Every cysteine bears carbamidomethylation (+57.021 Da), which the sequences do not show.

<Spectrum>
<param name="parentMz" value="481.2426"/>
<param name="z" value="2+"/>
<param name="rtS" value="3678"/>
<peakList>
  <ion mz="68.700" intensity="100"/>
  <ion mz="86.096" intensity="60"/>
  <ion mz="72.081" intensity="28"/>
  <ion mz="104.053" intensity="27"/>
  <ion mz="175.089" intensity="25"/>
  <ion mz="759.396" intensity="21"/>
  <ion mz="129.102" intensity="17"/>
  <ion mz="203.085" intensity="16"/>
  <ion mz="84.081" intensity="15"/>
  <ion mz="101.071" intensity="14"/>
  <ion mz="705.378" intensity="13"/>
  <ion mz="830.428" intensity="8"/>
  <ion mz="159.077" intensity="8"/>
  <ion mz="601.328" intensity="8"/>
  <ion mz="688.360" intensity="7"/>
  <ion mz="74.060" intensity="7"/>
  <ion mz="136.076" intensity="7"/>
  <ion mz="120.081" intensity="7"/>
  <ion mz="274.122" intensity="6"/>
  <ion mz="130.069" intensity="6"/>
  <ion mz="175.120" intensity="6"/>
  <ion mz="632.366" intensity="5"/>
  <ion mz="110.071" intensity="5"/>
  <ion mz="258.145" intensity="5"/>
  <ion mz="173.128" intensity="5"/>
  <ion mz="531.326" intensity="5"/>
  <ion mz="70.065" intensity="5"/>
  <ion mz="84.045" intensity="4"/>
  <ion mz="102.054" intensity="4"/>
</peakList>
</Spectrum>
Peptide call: MAASPETVR
Assignment confidence: 99%
Other possibilities: none
Modifications: none | Formula: C39H68N12O14S | Error: +0.8 ppm | Intensity explained: 39% | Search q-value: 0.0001 | Organism: Caenorhabditis elegans | Precursor neutral mass: 960.471 Da
Assignments: 175.12 is y1, 601.33 is y5, 688.36 is y6, 759.40 is y7, 830.43 is y8, 203.09 is b2, 274.12 is b3, 175.09 is a2, 70.07 is imm. P, 72.08 is imm. V, 74.06 is imm. T, 84.05 is imm. E-H2O, 102.05 is imm. E, 104.05 is imm. M

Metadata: The sample is from Caenorhabditis elegans. Recorded for this sample: material: whole animals, neuronal proteins labelled by TurboID; genotype: pkc-1(nj3) loss of function; pan-neuronal TurboID; time: young adult; extract: streptavidin-enriched proteins, total peptides. Digestion was done with trypsin. Instrument used: Q Exactive HF. Fragmentation used: HCD.